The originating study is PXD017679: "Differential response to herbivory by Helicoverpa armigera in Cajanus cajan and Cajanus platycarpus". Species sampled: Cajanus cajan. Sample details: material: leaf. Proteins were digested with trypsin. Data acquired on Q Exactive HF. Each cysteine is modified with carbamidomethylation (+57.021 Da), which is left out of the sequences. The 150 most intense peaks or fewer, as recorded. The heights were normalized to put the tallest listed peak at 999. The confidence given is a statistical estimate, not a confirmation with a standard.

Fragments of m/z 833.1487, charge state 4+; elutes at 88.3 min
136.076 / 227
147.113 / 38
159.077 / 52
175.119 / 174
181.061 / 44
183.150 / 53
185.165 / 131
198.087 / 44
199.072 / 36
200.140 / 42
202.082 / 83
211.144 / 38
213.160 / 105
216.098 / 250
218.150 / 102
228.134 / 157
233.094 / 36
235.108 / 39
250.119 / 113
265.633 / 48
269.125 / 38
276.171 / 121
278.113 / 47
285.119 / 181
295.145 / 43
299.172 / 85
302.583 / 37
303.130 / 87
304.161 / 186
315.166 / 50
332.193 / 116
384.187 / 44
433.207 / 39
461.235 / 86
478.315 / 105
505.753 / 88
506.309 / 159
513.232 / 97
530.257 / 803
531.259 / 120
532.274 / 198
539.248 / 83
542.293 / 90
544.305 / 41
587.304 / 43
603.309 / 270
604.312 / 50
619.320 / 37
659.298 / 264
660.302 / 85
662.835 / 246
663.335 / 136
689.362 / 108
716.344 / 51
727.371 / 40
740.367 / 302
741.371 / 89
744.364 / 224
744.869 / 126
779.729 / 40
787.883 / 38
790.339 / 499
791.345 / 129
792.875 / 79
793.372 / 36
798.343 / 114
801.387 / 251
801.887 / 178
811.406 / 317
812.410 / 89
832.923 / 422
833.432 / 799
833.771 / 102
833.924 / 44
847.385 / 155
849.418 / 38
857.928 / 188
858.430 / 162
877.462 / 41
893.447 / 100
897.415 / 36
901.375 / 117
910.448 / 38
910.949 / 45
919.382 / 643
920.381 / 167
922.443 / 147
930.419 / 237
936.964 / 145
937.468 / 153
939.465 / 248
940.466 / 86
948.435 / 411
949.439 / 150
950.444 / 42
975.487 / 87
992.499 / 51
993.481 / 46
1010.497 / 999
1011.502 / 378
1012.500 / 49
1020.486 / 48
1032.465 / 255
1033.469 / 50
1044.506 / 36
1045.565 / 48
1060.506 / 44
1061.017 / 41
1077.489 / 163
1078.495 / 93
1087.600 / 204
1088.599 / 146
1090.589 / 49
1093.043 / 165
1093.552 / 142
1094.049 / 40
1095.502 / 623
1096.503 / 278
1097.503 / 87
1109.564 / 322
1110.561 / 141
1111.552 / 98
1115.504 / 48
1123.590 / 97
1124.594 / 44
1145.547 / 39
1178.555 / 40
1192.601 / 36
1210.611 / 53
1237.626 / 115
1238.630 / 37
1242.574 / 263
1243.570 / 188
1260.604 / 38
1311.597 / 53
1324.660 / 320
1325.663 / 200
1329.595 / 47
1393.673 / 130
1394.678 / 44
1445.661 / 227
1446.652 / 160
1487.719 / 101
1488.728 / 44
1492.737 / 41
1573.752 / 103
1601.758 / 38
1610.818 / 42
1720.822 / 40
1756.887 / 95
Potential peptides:
1) KLTEDEMTFFSQSALNYSNLAQAHAAENAK: high
Chemical formula: C144H221N39O50S
Monoisotopic mass: 3328.5670 Da
Precursor mass error: -0.4 ppm
Explained intensity: 55%
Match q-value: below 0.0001
Ions assigned:
- y10, 1010.497
- b9, 1095.502
- b8, 948.435
- y10 M+1, 1011.502
- y13, 1324.660
- y8, 811.406
- y7, 740.367
- b9 M+1, 1096.503
- y6, 603.309
- b10, 1242.574
- y15(2+), 801.387
- int(SQ), 216.098
- y9, 939.465
- y13(2+), 662.835
- b8-H2O, 930.419
- imm. Y, 136.076
- y14(2+), 744.364
- y13 M+1, 1325.663
- y5, 532.274
- b10 M+1, 1243.570
- y16(2+), 857.928
- int(SQS-H2O), 285.119
- y15(2+) M+1, 801.887
- b9-H2O, 1077.489
- y16(2+) M+1, 858.430
- int(LN), 228.134
- b7, 847.385
- y18(2+) M+1, 937.468
- b8 M+1, 949.439
- y9-NH3, 922.443
- y18(2+), 936.964
- y13(2+) M+1, 663.335
- y14(2+) M+1, 744.869
- y3, 332.193
- y12, 1237.626
- int(NY-CO), 250.119
- y2, 218.150
- y14, 1487.719
- y17(2+), 893.447
- y11, 1123.590
- b9-H2O M+1, 1078.495
- y7 M+1, 741.371
- y8 M+1, 812.410
- y10(2+), 505.753
- int(SQS), 303.130
- b9 M+2, 1097.503
- y4, 461.235
- y9 M+1, 940.466
- int(ALN), 299.172
- b9-H2O(2+), 539.248
- int(SN), 202.082
- y15-NH3(2+), 792.875
- b11-H2O, 1311.597
- int(SA), 159.077
- b6, 716.344
- y10-H2O, 992.499
- y3-NH3, 315.166
- y6 M+1, 604.312
- y10 M+2, 1012.500
- int(NY), 278.113
- b11, 1329.595
- y10-NH3, 993.481
- int(SQ-H2O), 198.087
- y14 M+1, 1488.728
- y11 M+1, 1124.594
- b5, 587.304
- int(FF), 295.145
- b8 M+2, 950.444
- y2-H2O, 200.140
- int(FS), 235.108
- y15, 1601.758
- y16-NH3(2+), 849.418
- y1, 147.113
- y12 M+1, 1238.630
- y12(2+), 619.320
- y15-NH3(2+) M+1, 793.372
- y20(2+), 1044.506
- int(MT), 233.094